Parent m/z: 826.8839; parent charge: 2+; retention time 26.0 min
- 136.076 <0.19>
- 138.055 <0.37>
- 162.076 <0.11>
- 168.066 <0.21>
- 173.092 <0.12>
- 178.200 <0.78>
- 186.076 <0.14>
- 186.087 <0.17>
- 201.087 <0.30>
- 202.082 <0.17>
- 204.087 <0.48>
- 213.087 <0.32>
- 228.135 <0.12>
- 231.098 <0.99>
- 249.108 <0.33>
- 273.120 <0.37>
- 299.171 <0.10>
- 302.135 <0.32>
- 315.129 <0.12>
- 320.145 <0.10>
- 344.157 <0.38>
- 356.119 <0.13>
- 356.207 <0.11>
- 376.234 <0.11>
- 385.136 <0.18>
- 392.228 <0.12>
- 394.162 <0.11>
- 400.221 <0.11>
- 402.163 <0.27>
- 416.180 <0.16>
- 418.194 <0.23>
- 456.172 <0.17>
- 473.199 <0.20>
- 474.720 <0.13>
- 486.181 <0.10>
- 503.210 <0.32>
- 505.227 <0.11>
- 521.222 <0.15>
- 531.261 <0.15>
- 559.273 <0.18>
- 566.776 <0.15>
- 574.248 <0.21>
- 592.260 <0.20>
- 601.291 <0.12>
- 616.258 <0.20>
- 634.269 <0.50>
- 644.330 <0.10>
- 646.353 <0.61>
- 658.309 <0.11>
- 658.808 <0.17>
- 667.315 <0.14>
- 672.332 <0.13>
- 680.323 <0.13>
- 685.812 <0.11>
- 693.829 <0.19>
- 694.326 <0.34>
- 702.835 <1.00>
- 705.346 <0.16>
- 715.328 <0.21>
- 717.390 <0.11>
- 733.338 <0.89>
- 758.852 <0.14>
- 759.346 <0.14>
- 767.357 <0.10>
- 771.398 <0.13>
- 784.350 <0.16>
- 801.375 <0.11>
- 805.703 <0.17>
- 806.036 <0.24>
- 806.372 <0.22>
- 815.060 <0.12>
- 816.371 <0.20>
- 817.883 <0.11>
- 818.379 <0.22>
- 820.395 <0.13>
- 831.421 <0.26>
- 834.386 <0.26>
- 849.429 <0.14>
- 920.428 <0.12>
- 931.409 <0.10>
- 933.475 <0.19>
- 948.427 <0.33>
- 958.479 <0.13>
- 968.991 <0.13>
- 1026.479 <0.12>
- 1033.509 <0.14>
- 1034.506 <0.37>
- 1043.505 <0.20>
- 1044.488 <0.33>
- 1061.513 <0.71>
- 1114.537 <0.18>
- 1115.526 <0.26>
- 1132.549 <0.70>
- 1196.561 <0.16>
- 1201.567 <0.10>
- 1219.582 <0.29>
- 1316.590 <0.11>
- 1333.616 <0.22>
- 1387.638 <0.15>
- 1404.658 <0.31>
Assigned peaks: 249.108 is y_2, 320.145 is y_3, 521.222 is y_5, 592.260 is y_6, 705.346 is y_7, 920.428 is y_9, 418.194 is b_4, 505.227 is b_5, 634.269 is b_6, 733.338 is b_7, 834.386 is b_8, 948.427 is b_9, 474.720 is b_9²⁺, 1061.513 is b_10, 531.261 is b_10²⁺, 1132.549 is b_11, 566.776 is b_11²⁺, 1219.582 is b_12, 1333.616 is b_13, 667.315 is b_13²⁺, 1404.658 is b_14, 702.835 is b_14²⁺, 767.357 is b_15²⁺, 231.098 is y_2-H2O, 302.135 is y_3-H2O, 416.180 is y_4-H2O, 503.210 is y_5-H2O, 574.248 is y_6-H2O, 801.375 is y_8-H2O, 616.258 is b_6-H2O, 715.328 is b_7-H2O, 816.371 is b_8-H2O, 931.409 is b_9-NH3, 1043.505 is b_10-H2O, 1044.488 is b_10-NH3, 1114.537 is b_11-H2O, 1115.526 is b_11-NH3, 1201.567 is b_12-H2O, 601.291 is b_12-H2O²⁺, 1316.590 is b_13-NH3, 658.309 is b_13-H2O²⁺, 658.808 is b_13-NH3²⁺, 1387.638 is b_14-NH3, 693.829 is b_14-H2O²⁺, 694.326 is b_14-NH3²⁺, 817.883 is precursor-H2O²⁺, 818.379 is precursor-NH3²⁺, 173.092 is int. AE-CO, 186.087 is int. NA, 201.087 is int. AE, 202.082 is int. SN, 228.135 is int. NL, 273.120 is int. ASN, 299.171 is int. NLA, 315.129 is int. NAE, 344.157 is int. ASNA, 400.221 is int. TNLA, 402.163 is int. SNAE
Rank 1: SSKDSEVTNLASNAET, 0.99
Modifications: none
Elemental formula: C65H109N19O31
Theoretical neutral mass: 1651.7537 Da
Bonds covered: 12 of 15
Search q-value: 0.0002
Taxon: Physcomitrium patens
Order not fixed by the main ion series: S1-D4

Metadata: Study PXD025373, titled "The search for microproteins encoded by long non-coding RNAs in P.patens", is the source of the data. The sample comes from Physcomitrium patens. Peptidomic mass spectrometry of the moss Physcomitrella patens was used to validate translation of small open reading frames predicted in long non-coding RNAs. Experimental condition: material: gametophore; extract: endogenous peptides. Enzyme: none (no digestion step). Precursors were fragmented using HCD; instrument: Q Exactive HF.